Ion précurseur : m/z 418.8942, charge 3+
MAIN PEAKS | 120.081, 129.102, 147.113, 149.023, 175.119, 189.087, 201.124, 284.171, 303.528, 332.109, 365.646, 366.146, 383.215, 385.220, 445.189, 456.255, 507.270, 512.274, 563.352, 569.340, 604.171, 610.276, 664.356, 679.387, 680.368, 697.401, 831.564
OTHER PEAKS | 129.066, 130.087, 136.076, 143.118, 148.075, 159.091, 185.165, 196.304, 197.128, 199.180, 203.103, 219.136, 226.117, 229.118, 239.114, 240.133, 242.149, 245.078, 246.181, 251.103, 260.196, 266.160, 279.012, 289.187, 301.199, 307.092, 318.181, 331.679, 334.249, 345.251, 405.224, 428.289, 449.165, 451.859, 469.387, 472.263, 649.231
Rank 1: SEDLLQIATHK [almost certain]
Precursor mass error: -0.6 ppm
Matched intensity: 38%
Cleavages seen: 8 of 10
Assigned peaks:
129.10 → y1-H2O+
130.09 → y1-NH3+
147.11 → y1+
189.09 → a2+
266.16 → y2-H2O+
284.17 → y2+
332.11 → b3+
385.22 → y3+
445.19 → b4+
456.26 → y4+
569.34 → y5+
679.39 → y6-H2O+
680.37 → y6-NH3+
697.40 → y6+

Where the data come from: This sample is of Chlamydomonas reinhardtii origin. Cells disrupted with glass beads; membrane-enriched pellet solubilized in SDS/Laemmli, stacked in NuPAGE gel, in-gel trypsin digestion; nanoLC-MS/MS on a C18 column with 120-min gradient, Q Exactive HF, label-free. Experimental condition: material: cells, membrane-enriched pellet; treatment: UV-B; time: 16 h; medium: High Salt Medium. Digest: trypsin. MS instrument: Q Exactive HF.